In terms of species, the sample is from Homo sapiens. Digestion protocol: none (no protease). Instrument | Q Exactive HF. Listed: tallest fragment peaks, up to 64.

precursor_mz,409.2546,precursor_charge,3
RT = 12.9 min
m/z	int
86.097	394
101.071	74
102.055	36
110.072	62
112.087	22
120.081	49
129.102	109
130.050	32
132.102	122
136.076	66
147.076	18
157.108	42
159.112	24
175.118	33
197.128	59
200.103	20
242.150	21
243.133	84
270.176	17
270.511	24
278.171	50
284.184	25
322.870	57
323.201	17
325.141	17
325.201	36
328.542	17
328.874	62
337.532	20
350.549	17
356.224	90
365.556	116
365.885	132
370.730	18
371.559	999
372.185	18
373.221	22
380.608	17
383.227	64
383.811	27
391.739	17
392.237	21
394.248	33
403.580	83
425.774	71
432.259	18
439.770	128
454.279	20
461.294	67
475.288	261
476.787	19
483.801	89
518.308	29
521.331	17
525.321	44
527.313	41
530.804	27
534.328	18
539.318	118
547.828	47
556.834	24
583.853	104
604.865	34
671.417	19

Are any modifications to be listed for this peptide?
The answer is no.

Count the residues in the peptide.
10 residues.

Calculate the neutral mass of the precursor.
1224.742 Da [(m/z − 1.00728) × 3].

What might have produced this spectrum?
RRLEARIAQL [98%]

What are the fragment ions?
immonium L/I	86.097
b(8)-NH3++	475.288
b(7)-NH3++	439.770
y(1)	132.102
b(9)-NH3++	539.318
b(8)++	483.801
y(2)-NH3	243.133
precursor-NH3+++	403.580
immonium Q	101.071
b(6)-NH3++	383.227
b(4)++	278.171
b(9)++	547.828
b(2)++	157.108
immonium E	102.055
immonium R-NH3	112.087
y(2)-H2O	242.150
y(6)	671.417
b(6)++	391.739

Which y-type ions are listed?
y1 and y6.

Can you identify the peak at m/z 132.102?
The m/z 132.102 peak is y(1), meaning the last residue (L), charge 1+.

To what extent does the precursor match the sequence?
The error is +0.4 ppm, given a calculated m/z of 409.2544.

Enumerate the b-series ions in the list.
b2, b4, b6, b8 and b9.